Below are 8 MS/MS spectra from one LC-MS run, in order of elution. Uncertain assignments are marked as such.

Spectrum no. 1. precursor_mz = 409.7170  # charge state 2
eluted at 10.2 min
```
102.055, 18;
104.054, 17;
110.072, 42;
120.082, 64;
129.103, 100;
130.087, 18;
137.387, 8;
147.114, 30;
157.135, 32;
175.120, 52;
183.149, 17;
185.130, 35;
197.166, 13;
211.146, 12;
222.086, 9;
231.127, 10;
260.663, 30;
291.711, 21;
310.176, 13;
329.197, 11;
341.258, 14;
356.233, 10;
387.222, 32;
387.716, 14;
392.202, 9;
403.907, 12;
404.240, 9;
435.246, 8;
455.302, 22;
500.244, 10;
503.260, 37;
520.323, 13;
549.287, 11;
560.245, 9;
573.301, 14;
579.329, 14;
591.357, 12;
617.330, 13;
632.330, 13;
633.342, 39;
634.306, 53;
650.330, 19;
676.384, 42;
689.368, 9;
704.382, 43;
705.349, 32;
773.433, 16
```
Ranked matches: unknown

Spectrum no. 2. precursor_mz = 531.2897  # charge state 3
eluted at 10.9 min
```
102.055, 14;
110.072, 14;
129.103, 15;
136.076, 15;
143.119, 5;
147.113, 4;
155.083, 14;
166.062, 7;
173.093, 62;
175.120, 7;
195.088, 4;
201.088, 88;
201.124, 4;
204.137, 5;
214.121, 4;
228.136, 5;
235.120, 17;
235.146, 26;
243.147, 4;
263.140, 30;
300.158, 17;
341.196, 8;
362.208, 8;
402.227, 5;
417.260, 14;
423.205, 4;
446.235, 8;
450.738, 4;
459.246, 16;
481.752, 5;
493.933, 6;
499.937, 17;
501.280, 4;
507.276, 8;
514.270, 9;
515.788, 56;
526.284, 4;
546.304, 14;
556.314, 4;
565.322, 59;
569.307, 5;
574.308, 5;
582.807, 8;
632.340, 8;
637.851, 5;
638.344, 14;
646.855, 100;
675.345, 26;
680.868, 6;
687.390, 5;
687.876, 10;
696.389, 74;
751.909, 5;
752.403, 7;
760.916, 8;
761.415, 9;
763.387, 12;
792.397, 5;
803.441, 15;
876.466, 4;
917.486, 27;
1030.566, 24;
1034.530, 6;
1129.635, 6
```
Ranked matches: none found

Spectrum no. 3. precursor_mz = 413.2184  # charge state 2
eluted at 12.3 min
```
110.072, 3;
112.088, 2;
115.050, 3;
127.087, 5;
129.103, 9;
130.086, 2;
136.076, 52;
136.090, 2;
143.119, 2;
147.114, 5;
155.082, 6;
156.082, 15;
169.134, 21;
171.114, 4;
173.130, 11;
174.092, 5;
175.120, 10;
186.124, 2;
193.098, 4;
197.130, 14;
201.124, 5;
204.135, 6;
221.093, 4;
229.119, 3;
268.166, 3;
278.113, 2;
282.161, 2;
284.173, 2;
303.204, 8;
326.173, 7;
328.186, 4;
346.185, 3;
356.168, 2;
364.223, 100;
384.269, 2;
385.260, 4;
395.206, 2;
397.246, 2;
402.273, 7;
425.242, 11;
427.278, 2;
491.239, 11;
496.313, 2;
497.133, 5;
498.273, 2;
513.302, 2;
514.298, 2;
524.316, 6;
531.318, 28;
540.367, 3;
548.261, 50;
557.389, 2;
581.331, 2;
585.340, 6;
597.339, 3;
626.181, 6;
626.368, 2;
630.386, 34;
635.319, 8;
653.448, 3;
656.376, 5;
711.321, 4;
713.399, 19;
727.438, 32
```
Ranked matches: no reliable match
Seems to contain ions of: VPVEVVGK (2+), giving 147.114 = y1, 197.130 = b2, 204.135 = y2, 303.204 = y3, 402.273 = y4, 425.242 = b4, 531.318 = y5, 630.386 = y6, 727.438 = y7

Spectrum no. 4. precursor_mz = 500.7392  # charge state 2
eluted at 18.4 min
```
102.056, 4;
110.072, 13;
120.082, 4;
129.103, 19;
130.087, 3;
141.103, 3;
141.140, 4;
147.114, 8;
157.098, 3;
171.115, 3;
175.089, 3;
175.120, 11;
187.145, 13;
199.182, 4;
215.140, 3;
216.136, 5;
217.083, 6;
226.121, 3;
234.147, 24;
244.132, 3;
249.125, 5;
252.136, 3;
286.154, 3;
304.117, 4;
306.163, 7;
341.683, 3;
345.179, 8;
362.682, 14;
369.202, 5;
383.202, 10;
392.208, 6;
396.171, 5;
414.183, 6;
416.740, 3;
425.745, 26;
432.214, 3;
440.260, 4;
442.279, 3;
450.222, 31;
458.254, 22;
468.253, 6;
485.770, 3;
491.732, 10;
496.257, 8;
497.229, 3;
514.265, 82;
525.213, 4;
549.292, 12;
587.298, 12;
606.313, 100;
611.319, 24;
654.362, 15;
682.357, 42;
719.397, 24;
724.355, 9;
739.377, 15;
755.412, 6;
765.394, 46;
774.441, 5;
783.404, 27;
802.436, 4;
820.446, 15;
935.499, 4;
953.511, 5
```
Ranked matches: {"EFHEPWR": 0.50}
Fragment annotation: 458.254 = y3, 362.682 = y5++, 110.072 = imm. H, 587.298 = y4, 175.120 = y1, 491.732 = precursor-H2O++, 724.355 = y5, 414.183 = b3, 396.171 = b3-H2O, 249.125 = a2, 120.082 = imm. F, 525.213 = b4-H2O, 102.056 = a1
Probable co-eluting peptide: ERIDPATLGVSESK (3+), giving 147.114 = y1, 234.147 = y2, 286.154 = b2, 450.222 = y4, 514.265 = b4, 549.292 = y5, 606.313 = y6, 611.319 = b5, 682.357 = b6, 719.397 = y7, 783.404 = b7, 820.446 = y8, 953.511 = b9

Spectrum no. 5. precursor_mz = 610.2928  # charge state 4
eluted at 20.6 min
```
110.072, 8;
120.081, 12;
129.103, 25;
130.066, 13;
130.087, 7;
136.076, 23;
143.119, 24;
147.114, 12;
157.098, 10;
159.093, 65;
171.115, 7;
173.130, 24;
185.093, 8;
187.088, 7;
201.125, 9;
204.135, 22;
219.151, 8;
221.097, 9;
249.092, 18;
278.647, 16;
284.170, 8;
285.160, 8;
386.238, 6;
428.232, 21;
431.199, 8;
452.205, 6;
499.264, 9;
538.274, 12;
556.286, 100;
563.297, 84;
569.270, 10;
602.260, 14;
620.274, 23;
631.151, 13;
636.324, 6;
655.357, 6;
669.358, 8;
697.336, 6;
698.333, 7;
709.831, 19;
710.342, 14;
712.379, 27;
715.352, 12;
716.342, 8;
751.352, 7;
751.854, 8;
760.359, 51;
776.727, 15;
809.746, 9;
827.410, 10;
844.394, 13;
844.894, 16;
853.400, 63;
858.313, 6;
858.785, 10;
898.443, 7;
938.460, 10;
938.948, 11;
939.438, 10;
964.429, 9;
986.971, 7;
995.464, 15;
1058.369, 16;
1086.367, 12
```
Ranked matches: no confident match

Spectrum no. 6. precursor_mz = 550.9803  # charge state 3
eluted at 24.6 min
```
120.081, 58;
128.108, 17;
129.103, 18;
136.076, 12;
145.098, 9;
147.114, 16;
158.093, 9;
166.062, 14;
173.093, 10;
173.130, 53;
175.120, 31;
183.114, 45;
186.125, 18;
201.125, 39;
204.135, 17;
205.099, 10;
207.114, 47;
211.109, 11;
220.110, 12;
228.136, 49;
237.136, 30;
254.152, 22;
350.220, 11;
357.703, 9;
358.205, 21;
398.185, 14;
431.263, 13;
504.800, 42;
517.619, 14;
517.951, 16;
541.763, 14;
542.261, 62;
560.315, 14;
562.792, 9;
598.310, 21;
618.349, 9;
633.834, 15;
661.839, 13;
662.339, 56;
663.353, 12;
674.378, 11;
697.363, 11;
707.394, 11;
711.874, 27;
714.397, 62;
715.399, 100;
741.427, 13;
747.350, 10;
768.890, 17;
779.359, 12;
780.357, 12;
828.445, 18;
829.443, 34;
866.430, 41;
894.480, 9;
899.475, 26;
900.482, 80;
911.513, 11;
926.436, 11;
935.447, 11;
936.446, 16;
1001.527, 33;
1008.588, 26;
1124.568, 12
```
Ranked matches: unknown

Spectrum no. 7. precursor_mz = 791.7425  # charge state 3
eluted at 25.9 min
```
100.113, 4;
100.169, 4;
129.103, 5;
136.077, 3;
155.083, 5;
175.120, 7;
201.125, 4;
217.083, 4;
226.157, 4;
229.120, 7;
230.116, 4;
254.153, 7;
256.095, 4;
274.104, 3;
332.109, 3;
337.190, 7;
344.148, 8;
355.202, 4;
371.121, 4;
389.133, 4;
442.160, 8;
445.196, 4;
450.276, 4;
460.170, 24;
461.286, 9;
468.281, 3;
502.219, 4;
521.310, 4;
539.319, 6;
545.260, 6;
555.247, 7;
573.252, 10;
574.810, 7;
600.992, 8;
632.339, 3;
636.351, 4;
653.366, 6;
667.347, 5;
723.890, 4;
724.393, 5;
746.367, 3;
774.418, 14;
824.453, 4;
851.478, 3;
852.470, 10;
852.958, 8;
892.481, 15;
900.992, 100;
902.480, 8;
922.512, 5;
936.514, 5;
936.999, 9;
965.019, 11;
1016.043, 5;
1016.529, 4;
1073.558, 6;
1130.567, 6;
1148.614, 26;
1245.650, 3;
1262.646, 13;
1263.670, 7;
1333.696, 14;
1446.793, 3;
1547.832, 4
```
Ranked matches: no confident match

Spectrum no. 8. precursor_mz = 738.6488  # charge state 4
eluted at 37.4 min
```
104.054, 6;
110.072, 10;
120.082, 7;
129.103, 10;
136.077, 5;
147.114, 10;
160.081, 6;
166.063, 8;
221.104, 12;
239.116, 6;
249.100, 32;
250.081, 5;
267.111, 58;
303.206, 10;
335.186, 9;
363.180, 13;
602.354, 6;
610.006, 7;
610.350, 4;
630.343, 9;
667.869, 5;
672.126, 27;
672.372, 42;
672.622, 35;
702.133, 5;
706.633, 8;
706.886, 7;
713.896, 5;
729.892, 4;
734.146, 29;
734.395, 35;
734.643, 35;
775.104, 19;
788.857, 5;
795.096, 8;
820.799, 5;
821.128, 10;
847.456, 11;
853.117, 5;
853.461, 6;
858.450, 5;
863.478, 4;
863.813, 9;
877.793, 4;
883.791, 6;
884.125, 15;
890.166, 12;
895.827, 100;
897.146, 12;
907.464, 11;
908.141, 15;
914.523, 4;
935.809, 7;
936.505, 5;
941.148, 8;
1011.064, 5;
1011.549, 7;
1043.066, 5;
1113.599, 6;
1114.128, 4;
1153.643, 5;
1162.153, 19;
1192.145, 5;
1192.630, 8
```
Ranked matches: {"EHPGAHPALVDALRLDWSRLDALDGVK": 0.90}
Formula: C131H207N39O39; Monoisotopic mass: 2950.5413 Da; Bonds covered: 9 of 26; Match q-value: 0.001
Fragment annotation: 895.827 = y25+++, 267.111 = b2, 672.372 = y25++++ M+1, 672.622 = y25++++ M+2, 734.643 = precursor-NH3++++ M+1, 734.395 = precursor-NH3++++, 249.100 = b2-H2O, 734.146 = precursor-H2O++++, 672.126 = y25++++, 1162.153 = y21++, 775.104 = y21+++, 884.125 = b24+++ M+1, 363.180 = internal HPGA, 129.103 = y1-H2O, 110.072 = imm. H, 821.128 = y22+++ M+1, 147.114 = y1, 303.206 = y3, 863.813 = y24+++ M+1, 630.343 = y11++, 935.809 = b26+++, 610.006 = y16+++, 602.354 = y6, 239.116 = a2, 883.791 = b24+++, 1153.643 = y21-NH3++, 820.799 = y22+++, 863.478 = y24+++, 914.523 = y16++

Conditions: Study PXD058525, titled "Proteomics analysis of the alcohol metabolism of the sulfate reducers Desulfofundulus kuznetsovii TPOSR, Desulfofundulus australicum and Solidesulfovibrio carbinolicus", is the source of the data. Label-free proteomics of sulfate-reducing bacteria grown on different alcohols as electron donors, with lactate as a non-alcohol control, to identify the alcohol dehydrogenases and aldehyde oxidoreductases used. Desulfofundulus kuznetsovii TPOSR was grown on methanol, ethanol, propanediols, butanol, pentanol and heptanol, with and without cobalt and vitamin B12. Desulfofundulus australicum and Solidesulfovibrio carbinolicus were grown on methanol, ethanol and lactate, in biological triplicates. Recorded for this sample: material: cells; genotype: wild type; treatment: electron donor: ethanol; dose: 20 mM; medium: sulfate basal medium with cobalt and vitamin B12; time: mid-exponential phase. Digested with trypsin. Spectra were acquired by HCD fragmentation; the instrument was Orbitrap Exploris 480.